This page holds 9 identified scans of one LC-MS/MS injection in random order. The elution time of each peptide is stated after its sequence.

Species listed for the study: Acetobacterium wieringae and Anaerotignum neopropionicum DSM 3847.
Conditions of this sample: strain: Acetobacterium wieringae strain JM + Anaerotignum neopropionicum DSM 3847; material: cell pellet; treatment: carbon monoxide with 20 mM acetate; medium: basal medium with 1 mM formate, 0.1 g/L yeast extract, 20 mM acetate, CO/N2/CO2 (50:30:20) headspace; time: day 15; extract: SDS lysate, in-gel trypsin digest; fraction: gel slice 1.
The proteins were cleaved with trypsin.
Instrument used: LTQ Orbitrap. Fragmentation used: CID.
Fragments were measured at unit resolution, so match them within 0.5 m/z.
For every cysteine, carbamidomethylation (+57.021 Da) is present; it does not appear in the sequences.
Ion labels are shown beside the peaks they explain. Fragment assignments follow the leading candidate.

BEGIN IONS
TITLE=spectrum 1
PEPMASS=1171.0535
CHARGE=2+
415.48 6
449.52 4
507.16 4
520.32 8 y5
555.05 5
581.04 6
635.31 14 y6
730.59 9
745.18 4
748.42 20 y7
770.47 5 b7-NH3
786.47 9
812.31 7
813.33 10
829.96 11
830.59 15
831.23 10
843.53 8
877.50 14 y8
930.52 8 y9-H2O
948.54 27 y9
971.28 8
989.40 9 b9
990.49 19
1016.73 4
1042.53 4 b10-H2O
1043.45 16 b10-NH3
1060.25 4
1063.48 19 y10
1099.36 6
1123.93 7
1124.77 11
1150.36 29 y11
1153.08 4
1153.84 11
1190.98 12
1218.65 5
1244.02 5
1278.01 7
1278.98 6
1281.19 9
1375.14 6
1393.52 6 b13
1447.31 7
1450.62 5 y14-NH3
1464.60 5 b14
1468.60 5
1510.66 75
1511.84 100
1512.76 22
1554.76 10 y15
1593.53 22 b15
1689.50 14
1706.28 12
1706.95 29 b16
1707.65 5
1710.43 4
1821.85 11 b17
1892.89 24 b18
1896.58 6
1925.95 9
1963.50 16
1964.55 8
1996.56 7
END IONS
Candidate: NLFAVELSDAMSDAEIDAACAK
Conf.: 90%
tR = 53.1 min

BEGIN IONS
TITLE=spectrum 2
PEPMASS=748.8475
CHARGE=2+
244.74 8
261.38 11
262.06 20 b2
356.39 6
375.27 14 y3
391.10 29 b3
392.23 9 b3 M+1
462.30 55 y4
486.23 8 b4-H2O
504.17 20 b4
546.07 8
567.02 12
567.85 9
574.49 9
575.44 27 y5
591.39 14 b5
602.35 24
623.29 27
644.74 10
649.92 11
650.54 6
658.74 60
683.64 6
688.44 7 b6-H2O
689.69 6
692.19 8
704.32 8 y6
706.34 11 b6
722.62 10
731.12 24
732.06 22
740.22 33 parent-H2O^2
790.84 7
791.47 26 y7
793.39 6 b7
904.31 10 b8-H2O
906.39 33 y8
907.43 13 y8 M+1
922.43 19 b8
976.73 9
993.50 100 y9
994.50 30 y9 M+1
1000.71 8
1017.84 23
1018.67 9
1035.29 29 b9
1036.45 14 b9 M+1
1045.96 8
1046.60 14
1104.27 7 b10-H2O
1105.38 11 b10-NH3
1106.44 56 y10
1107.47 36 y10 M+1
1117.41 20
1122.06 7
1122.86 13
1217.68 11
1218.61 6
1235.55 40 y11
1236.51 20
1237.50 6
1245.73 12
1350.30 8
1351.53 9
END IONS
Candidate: NFELSDSELSNNK
Conf.: 99%
tR = 27.4 min

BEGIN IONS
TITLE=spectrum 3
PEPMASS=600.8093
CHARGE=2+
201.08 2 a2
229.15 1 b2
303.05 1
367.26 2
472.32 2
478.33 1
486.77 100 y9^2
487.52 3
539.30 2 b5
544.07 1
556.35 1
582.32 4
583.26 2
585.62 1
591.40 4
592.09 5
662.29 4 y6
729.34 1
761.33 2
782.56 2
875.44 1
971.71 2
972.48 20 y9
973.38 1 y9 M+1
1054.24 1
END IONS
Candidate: DIPNVSEDALK
Conf.: 99%
tR = 26.6 min

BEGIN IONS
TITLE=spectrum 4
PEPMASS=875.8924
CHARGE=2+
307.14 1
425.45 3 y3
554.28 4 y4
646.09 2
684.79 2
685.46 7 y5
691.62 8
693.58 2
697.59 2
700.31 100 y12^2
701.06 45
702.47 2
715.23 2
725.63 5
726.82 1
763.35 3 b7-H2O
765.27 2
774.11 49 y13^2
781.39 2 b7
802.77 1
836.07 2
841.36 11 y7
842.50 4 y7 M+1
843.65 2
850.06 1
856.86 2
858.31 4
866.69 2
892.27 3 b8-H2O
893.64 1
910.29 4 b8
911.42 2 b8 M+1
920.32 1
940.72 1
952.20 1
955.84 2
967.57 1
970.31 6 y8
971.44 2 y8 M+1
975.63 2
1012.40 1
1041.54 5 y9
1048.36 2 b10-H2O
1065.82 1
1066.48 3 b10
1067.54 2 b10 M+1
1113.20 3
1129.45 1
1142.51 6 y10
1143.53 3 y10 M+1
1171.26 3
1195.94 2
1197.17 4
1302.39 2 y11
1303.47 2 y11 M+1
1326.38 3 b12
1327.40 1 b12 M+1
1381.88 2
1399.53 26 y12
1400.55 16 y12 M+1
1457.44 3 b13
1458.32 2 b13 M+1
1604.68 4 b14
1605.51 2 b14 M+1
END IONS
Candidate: GFFPCTAEGVMEMFK
Conf.: 99%
tR = 54.0 min

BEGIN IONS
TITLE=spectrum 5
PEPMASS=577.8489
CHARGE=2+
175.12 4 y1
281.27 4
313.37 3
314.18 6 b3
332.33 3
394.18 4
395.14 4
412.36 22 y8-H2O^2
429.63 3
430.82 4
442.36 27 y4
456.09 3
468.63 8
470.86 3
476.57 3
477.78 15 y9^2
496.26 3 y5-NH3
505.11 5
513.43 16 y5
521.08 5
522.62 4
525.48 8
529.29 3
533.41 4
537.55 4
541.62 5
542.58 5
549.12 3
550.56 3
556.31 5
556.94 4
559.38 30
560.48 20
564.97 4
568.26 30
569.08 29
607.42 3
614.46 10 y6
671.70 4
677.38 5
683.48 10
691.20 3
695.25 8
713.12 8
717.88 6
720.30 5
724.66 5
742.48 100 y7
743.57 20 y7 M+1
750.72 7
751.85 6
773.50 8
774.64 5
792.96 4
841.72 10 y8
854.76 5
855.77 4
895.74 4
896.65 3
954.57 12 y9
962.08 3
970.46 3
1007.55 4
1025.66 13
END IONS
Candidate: TVIVQTAPAVR
Conf.: 99%
tR = 20.4 min

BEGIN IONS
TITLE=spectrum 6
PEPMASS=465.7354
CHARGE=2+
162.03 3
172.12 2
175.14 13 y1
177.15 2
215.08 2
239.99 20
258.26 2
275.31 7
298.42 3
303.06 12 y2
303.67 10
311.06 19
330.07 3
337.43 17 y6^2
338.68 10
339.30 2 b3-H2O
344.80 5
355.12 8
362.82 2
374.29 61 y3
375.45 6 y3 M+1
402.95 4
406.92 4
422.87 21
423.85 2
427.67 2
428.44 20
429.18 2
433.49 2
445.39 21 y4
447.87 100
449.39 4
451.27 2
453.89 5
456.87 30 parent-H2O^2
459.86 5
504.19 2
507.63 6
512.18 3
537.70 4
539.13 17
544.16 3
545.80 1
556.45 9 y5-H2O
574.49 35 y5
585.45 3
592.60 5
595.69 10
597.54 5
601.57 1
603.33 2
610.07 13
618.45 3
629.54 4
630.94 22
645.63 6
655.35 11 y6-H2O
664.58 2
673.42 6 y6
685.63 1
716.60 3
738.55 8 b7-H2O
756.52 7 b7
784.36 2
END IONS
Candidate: EQVEAAQR
Conf.: 99%
tR = 9.3 min

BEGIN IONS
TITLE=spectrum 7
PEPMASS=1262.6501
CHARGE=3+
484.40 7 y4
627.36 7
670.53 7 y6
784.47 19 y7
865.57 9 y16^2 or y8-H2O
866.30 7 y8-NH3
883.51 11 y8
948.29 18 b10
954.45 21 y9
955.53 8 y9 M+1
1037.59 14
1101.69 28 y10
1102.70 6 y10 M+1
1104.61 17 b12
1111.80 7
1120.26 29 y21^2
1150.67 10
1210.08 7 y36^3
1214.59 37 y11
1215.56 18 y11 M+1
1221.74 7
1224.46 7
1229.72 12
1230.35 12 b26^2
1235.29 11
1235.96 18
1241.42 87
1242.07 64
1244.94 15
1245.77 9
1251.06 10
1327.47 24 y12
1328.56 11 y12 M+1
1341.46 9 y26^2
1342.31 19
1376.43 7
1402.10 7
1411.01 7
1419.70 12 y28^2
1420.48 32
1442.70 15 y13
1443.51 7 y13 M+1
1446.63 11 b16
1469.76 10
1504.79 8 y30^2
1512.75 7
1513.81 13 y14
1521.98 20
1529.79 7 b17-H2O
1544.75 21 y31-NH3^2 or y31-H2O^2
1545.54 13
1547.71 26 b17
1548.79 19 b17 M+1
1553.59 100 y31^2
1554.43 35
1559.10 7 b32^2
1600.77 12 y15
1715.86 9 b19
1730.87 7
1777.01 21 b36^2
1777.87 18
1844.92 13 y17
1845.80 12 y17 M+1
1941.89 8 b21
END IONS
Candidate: SAYSSGKPAVGVGNGNTPALIDESADILM[Oxidation]AVNSVIHSK
Conf.: 90%
tR = 57.9 min

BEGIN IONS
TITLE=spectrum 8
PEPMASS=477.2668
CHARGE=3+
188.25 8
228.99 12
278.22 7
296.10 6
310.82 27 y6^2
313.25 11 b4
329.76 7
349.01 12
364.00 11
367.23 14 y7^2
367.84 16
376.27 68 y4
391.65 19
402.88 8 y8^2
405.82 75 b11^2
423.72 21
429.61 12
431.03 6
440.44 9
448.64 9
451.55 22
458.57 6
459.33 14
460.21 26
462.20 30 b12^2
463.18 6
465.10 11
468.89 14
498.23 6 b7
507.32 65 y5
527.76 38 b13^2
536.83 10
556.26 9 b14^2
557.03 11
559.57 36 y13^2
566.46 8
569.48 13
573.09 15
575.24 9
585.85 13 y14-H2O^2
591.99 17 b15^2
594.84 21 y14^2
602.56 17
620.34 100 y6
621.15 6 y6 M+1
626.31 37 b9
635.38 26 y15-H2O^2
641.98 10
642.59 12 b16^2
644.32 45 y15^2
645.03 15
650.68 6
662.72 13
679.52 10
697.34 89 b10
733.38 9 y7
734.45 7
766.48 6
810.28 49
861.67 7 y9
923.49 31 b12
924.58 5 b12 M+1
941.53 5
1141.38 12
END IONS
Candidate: AAVAGAGAGAIIMGATK
Conf.: 99%
tR = 29.6 min

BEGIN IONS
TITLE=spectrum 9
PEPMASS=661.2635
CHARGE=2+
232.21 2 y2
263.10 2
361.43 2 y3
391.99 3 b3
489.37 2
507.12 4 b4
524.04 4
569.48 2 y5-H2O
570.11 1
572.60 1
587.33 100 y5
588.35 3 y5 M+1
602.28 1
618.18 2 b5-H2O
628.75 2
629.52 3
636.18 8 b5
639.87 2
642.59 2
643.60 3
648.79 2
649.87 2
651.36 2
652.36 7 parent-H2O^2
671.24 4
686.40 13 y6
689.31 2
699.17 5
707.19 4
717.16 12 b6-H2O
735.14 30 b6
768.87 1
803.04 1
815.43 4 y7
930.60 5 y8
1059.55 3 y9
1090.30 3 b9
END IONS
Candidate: M[Oxidation]DEDEVPEEGR
Conf.: 99%
tR = 14.5 min